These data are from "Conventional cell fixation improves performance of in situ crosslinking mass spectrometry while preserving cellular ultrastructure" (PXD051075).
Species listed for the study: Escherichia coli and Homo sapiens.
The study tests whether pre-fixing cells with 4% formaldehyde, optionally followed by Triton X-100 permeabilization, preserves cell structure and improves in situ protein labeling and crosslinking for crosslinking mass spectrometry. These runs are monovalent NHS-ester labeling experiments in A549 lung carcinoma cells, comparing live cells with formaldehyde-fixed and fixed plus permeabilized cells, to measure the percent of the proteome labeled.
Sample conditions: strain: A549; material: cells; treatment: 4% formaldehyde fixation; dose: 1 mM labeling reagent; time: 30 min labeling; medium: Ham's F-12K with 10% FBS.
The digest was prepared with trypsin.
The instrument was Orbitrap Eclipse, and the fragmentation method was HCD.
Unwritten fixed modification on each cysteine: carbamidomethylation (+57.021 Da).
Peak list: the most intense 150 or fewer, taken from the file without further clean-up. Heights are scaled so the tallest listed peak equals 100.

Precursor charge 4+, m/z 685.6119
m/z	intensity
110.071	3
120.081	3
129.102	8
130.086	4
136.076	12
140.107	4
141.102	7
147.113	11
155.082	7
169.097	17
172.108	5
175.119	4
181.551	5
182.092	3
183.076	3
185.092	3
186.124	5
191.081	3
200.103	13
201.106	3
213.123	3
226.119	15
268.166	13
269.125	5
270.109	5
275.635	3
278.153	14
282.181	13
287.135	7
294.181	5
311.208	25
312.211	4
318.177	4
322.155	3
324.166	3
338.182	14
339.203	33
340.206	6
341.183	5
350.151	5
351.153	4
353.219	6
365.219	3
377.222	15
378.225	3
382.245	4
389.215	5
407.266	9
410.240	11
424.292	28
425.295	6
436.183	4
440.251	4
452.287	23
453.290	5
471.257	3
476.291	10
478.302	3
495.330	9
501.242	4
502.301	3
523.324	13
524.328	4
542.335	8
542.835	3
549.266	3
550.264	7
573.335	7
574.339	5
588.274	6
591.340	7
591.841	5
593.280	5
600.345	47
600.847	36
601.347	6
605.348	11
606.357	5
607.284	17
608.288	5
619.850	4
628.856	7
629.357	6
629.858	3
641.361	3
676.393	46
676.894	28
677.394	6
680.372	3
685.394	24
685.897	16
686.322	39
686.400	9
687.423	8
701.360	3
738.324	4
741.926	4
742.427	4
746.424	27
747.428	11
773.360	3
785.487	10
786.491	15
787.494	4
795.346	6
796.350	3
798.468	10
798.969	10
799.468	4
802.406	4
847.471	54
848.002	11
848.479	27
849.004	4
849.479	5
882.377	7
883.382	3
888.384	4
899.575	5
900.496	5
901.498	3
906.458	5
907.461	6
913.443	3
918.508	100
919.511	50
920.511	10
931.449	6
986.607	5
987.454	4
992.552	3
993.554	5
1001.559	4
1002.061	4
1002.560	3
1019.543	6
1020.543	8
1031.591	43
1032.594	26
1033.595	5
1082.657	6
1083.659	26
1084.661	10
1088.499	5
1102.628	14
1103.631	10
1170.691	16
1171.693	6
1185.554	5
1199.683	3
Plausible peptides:
* SVHKVEPITK(+56.03)HIGLVYSGMGPDYR	long shot
Labelled peaks: 175.119 -> y1 +R; 338.182 -> y2 +Y; 550.264 -> y4 +PD; 275.635 -> y4++; 607.284 -> y5 +G; 738.324 -> y6 +M; 795.346 -> y7 +G; 882.377 -> y8 +S; 324.166 -> b3 +SVH; 680.372 -> b6 +KVE; 389.215 -> b7++ +P; 741.926 -> b13++; 798.468 -> b14++ +L; 848.002 -> b15++ +V; 1001.559 -> b18++ +YSG; 436.183 -> y3-NH3; 169.097 -> b2-H2O; 992.552 -> b18-H2O++; 110.071 -> imm. H; 136.076 -> imm. Y; 608.288 -> y5 13C; 742.427 -> b13++ 13C; 796.350 -> y7 13C; 798.969 -> b14++ 13C; 799.468 -> b14++ 13C2; 883.382 -> y8 13C; 1002.061 -> b18++ 13C; 1002.560 -> b18++ 13C2